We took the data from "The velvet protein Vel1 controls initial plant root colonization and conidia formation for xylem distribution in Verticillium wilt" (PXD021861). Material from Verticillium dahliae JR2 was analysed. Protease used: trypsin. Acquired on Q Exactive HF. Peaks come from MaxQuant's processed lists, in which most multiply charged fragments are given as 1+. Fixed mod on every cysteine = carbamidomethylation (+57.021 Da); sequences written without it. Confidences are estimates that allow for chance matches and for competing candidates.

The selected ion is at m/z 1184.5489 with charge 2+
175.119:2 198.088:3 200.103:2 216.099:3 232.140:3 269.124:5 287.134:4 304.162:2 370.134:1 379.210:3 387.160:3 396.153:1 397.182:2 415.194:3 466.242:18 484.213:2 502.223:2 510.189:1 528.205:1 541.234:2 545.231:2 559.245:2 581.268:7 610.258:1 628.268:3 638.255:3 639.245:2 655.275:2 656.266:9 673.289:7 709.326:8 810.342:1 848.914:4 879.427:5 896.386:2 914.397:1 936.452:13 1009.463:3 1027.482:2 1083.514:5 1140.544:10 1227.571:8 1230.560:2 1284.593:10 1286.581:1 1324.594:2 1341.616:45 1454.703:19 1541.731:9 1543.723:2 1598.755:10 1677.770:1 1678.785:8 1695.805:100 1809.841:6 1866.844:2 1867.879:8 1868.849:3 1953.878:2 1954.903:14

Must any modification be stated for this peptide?
Negative.

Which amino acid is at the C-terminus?
Arginine [R].

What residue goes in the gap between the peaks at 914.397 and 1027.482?
Here the gap is 113.085, a match for leucine or isoleucine (L/I) with its residue mass of 113.084.

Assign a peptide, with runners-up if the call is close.
AGSAQSGNPGSLGGSGFGGIQDSFGR
Estimated probability: 0.99

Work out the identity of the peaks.
175.119 -> y1 | 232.140 -> y2 | 379.210 -> y3 | 466.242 -> y4 | 581.268 -> y5 | 709.326 -> y6 | 879.427 -> y8 | 936.452 -> y9 | 1083.514 -> y10 | 1140.544 -> y11 | 1227.571 -> y12 | 1284.593 -> y13 | 1341.616 -> y14 | 1454.703 -> y15 | 1541.731 -> y16 | 1598.755 -> y17 | 1695.805 -> y18 | 1809.841 -> y19 | 1866.844 -> y20 | 1953.878 -> y21 | 216.099 -> b3 | 287.134 -> b4 | 415.194 -> b5 | 502.223 -> b6 | 559.245 -> b7 | 673.289 -> b8 | 914.397 -> b11 | 1027.482 -> b12 | 1324.594 -> y14-NH3 | 1678.785 -> y18-NH3 | 198.088 -> b3-H2O | 269.124 -> b4-H2O | 397.182 -> b5-H2O | 484.213 -> b6-H2O | 541.234 -> b7-H2O | 655.275 -> b8-H2O | 656.266 -> b8-NH3 | 810.342 -> b10-NH3 | 896.386 -> b11-H2O | 1009.463 -> b12-H2O | 200.103 -> internal AQ | 387.160 -> internal QSGN

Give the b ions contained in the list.
b3, b4, b5, b6, b7, b8, b11 and b12.

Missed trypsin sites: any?
Zero.